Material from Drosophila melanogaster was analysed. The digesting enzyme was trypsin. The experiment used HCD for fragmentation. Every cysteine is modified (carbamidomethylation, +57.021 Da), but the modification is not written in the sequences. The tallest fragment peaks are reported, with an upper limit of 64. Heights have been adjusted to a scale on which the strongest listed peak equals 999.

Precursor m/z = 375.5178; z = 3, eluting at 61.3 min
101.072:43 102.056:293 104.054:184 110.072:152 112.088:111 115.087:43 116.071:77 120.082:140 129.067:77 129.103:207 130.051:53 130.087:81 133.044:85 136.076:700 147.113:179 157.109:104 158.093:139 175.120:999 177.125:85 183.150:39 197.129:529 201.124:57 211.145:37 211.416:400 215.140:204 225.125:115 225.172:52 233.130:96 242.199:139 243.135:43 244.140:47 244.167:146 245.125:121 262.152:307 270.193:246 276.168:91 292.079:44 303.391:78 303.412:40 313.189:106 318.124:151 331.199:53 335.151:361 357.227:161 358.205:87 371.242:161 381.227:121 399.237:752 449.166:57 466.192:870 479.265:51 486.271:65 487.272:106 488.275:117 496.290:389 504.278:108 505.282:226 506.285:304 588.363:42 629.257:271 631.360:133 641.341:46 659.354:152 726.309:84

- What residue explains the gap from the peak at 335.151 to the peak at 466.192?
  A difference of 131.041 is observed; it matches methionine (M), residue mass 131.040.

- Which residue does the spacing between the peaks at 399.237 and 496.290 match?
  They sit 97.053 apart, and that matches proline (P) (residue mass 97.053).

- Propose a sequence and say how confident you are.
  RIEPYMCR [confident, 99%]

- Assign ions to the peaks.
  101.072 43 n/a
102.056 293 Imm-E
104.054 184 Imm-M
110.072 152 n/a
112.088 111 Imm-R-NH3
115.087 43 n/a
116.071 77 n/a
120.082 140 n/a
129.067 77 n/a
129.103 207 n/a
130.051 53 n/a
130.087 81 n/a
133.044 85 Imm-C(cam)
136.076 700 Imm-Y
147.113 179 n/a
157.109 104 y1-H2O
158.093 139 y1-NH3
175.120 999 y1
177.125 85 n/a
183.150 39 n/a
197.129 529 n/a
201.124 57 n/a
211.145 37 n/a
211.416 400 n/a
215.140 204 internal IE-CO
225.125 115 internal IE-H2O
225.172 52 n/a
233.130 96 n/a
242.199 139 a2
243.135 43 internal IE
244.140 47 n/a
244.167 146 n/a
245.125 121 n/a
262.152 307 n/a
270.193 246 b2
276.168 91 n/a
292.079 44 internal MC
303.391 78 n/a
303.412 40 n/a
313.189 106 n/a
318.124 151 y2-NH3
331.199 53 n/a
335.151 361 y2
357.227 161 n/a
358.205 87 n/a
371.242 161 a3
381.227 121 b3-H2O
399.237 752 b3
449.166 57 y3-NH3
466.192 870 y3
479.265 51 b4-NH3
486.271 65 n/a
487.272 106 n/a
488.275 117 n/a
496.290 389 b4
504.278 108 n/a
505.282 226 n/a
506.285 304 n/a
588.363 42 n/a
629.257 271 y4
631.360 133 a5
641.341 46 b5-H2O
659.354 152 b5
726.309 84 y5

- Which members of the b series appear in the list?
  b2, b3, b4 and b5.